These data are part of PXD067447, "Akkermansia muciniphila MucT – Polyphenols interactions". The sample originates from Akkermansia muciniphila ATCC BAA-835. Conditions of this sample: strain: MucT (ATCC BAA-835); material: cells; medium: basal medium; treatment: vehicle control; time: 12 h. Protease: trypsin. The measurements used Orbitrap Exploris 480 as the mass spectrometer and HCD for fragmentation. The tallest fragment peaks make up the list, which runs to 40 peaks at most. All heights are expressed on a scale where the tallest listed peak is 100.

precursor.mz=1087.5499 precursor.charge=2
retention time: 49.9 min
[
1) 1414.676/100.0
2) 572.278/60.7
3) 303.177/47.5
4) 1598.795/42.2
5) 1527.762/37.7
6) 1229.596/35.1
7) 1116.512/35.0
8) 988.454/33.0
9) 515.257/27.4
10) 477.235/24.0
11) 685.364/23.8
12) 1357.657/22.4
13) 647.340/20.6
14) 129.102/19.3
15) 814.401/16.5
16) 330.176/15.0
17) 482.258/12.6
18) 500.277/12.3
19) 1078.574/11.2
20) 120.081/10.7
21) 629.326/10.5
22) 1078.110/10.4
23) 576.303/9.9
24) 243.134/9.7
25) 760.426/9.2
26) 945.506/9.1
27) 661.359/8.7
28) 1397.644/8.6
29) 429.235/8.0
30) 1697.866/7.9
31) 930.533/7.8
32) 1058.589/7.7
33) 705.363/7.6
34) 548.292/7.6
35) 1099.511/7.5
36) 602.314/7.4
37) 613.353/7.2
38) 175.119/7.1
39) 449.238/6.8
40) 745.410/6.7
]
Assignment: FSLEVALGQLQC[+71.0371]ELGPDQR
Estimated confidence: very likely, 90%
Monoisotopic mass: 2173.0838 Da | Precursor mass error: +0.7 ppm | From protein: Verru_Chthon cassette protein A (Amuc_0172, B2ULX2) | Protein positions: 63-81 | Taxon: Akkermansia muciniphila | Measured neutral mass: 2173.085 Da | Residues the ladder does not order: F1-E4, P16-D17
Fragment ions:
[
1) 1414.676/100.0 [y12]
2) 572.278/60.7 [y5]
3) 303.177/47.5 [y2]
4) 1598.795/42.2 [y14]
5) 1527.762/37.7 [y13]
6) 1229.596/35.1 [y10]
7) 1116.512/35.0 [y9]
8) 988.454/33.0 [y8]
9) 515.257/27.4 [y4]
10) 477.235/24.0 [b4]
11) 685.364/23.8 [y6]
12) 1357.657/22.4 [y11]
13) 647.340/20.6 [b6]
14) 129.102/19.3 [unknown]
15) 814.401/16.5 [y7]
16) 330.176/15.0 [unknown]
17) 482.258/12.6 [unknown]
18) 500.277/12.3 [unknown]
19) 1078.574/11.2 [unknown]
20) 120.081/10.7 [imm(F)]
21) 629.326/10.5 [b6-H2O]
22) 1078.110/10.4 [unknown]
23) 576.303/9.9 [b5]
24) 243.134/9.7 [LE internal]
25) 760.426/9.2 [b7]
26) 945.506/9.1 [b9]
27) 661.359/8.7 [unknown]
28) 1397.644/8.6 [y12-NH3]
29) 429.235/8.0 [SLEV internal]
30) 1697.866/7.9 [y15]
31) 930.533/7.8 [unknown]
32) 1058.589/7.7 [b10]
33) 705.363/7.6 [unknown]
34) 548.292/7.6 [unknown]
35) 1099.511/7.5 [unknown]
36) 602.314/7.4 [unknown]
37) 613.353/7.2 [unknown]
38) 175.119/7.1 [y1]
39) 449.238/6.8 [a4]
40) 745.410/6.7 [unknown]
]